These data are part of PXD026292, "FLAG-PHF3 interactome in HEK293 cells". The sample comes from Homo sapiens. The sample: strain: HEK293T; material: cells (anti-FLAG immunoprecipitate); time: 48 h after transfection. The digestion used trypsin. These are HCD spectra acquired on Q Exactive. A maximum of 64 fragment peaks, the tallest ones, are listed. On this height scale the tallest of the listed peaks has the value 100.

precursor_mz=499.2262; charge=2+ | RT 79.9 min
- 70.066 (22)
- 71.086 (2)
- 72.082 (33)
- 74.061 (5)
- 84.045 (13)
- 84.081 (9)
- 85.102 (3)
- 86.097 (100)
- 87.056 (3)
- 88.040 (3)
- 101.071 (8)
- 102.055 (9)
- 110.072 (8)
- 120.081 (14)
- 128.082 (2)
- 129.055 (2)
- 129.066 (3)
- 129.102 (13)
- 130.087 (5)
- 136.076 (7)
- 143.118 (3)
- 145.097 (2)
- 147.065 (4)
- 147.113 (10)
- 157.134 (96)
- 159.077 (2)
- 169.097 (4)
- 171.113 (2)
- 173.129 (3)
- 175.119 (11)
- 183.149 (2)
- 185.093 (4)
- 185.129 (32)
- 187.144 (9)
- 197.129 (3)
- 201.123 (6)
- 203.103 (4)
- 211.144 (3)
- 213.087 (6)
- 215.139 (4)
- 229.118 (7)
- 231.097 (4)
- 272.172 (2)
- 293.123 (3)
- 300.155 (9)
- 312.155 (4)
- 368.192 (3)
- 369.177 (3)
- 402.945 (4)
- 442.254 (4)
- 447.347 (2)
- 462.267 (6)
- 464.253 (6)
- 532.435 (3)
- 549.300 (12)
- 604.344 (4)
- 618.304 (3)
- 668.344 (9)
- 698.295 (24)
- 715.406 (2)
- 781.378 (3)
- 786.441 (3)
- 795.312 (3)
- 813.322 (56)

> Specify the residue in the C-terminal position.
R, that is, arginine.

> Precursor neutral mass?
In daltons, 996.438, from (m/z − 1.00728) × 2.

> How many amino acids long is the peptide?
Residues: 9.

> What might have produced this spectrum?
ALDC(mmts)SSSIR, high

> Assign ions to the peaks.
175.119 y1+ +R; 462.267 y4+ +SSI; 549.300 y5+ +S; 698.295 y6+ +C(mmts); 813.322 y7+ +D; 185.129 b2+ +AL; 300.155 b3+ +D; 795.312 y7-H2O+; 157.134 a2+; 173.129 int. SI-CO; 201.123 int. SI; 229.118 int. LD; 86.097 immonium L/I; 88.040 immonium D

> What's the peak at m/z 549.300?
The peak at m/z 549.300 is y5+: the last 5 residues (SSSIR), charge 1+.

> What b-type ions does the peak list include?
b2 and b3.

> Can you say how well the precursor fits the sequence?
m/z calculated: 499.2257. Resulting error: +1.0 ppm.